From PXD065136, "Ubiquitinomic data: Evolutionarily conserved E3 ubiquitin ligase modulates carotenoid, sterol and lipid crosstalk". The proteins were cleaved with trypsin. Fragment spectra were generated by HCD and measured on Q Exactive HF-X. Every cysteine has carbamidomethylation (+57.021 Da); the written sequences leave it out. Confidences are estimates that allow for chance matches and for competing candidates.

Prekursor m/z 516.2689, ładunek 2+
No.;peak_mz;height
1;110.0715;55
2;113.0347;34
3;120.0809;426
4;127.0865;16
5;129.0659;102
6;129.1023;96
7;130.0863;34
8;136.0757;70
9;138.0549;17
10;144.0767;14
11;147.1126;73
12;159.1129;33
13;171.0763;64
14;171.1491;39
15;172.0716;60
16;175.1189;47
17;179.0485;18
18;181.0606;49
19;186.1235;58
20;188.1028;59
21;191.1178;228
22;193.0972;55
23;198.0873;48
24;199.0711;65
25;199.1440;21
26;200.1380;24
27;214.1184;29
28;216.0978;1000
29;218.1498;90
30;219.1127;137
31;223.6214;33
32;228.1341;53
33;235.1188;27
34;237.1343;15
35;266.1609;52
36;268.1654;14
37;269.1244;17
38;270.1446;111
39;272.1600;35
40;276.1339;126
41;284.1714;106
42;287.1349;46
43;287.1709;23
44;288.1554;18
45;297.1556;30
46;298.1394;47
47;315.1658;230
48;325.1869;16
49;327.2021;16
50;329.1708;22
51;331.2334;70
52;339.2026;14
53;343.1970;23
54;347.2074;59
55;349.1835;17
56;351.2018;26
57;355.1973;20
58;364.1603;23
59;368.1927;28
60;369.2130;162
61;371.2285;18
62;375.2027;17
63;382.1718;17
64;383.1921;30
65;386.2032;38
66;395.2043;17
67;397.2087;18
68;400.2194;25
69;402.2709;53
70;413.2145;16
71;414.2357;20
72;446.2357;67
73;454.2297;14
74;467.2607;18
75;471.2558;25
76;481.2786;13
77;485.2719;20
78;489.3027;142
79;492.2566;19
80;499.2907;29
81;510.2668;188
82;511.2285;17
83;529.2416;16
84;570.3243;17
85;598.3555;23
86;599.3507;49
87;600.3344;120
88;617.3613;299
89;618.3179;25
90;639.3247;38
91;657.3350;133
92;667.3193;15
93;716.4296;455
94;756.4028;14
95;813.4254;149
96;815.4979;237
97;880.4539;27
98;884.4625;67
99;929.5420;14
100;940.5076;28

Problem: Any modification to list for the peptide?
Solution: Negative.

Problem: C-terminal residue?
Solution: Lysine, K.

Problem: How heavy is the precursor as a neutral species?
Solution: 1030.523 Da, i.e. (m/z − 1.00728) × 2.

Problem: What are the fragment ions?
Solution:
ion	m/z
y1	147.11
y2	284.17
y3	413.21
y4	510.27
y5	657.34
y5²⁺	329.17
y6	756.40
y7	813.43
y8	884.46
b2	219.11
b3	276.13
b4	375.20
y1-H2O	129.10
y1-NH3	130.09
y2-H2O	266.16
y3-H2O	395.20
y4-H2O	492.26
y5-H2O	639.32
a2	191.12
a4	347.21
int(AGV)	228.13
int(PEH)	364.16
int(FPEH)	511.23
H immonium	110.07
F immonium	120.08

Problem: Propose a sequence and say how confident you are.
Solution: FAGVFPEHK (0.99)

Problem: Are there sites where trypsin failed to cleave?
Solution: Zero.